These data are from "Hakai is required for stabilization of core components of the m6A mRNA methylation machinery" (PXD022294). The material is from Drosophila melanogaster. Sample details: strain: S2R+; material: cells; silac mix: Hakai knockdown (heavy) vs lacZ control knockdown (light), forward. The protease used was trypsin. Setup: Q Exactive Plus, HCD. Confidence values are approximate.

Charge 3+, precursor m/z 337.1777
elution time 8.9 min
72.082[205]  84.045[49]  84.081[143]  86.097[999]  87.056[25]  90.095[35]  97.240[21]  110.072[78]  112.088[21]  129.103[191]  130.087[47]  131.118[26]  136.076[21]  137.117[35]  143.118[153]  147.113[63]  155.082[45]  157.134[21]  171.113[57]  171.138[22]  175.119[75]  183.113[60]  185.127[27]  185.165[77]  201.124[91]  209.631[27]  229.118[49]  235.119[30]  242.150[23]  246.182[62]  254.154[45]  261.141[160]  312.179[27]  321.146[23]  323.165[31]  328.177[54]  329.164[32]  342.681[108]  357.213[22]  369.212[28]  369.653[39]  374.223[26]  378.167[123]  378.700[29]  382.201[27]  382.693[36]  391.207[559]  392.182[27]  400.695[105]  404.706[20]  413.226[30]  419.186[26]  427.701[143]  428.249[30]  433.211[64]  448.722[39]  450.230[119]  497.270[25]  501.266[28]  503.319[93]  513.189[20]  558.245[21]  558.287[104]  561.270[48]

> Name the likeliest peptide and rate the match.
{"LDPHESRR": "highly likely, 95%"}

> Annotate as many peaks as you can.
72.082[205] [unassigned]  84.045[49] [imm E-H2O]  84.081[143] [unassigned]  86.097[999] [imm L/I]  87.056[25] [unassigned]  90.095[35] [unassigned]  97.240[21] [unassigned]  110.072[78] [imm H]  112.088[21] [imm R-NH3]  129.103[191] [unassigned]  130.087[47] [unassigned]  131.118[26] [unassigned]  136.076[21] [unassigned]  137.117[35] [unassigned]  143.118[153] [unassigned]  147.113[63] [unassigned]  155.082[45] [unassigned]  157.134[21] [unassigned]  171.113[57] [unassigned]  171.138[22] [unassigned]  175.119[75] [y1]  183.113[60] [unassigned]  185.127[27] [unassigned]  185.165[77] [unassigned]  201.124[91] [a2]  209.631[27] [y3^2]  229.118[49] [b2]  235.119[30] [internal PH]  242.150[23] [unassigned]  246.182[62] [unassigned]  254.154[45] [unassigned]  261.141[160] [y6^3]  312.179[27] [unassigned]  321.146[23] [unassigned]  323.165[31] [unassigned]  328.177[54] [unassigned]  329.164[32] [unassigned]  342.681[108] [y5^2]  357.213[22] [unassigned]  369.212[28] [unassigned]  369.653[39] [unassigned]  374.223[26] [unassigned]  378.167[123] [unassigned]  378.700[29] [unassigned]  382.201[27] [y6-H2O^2]  382.693[36] [y6-NH3^2]  391.207[559] [y6^2]  392.182[27] [unassigned]  400.695[105] [unassigned]  404.706[20] [unassigned]  413.226[30] [unassigned]  419.186[26] [unassigned]  427.701[143] [unassigned]  428.249[30] [unassigned]  433.211[64] [unassigned]  448.722[39] [y7^2]  450.230[119] [unassigned]  497.270[25] [unassigned]  501.266[28] [unassigned]  503.319[93] [unassigned]  513.189[20] [unassigned]  558.245[21] [unassigned]  558.287[104] [unassigned]  561.270[48] [unassigned]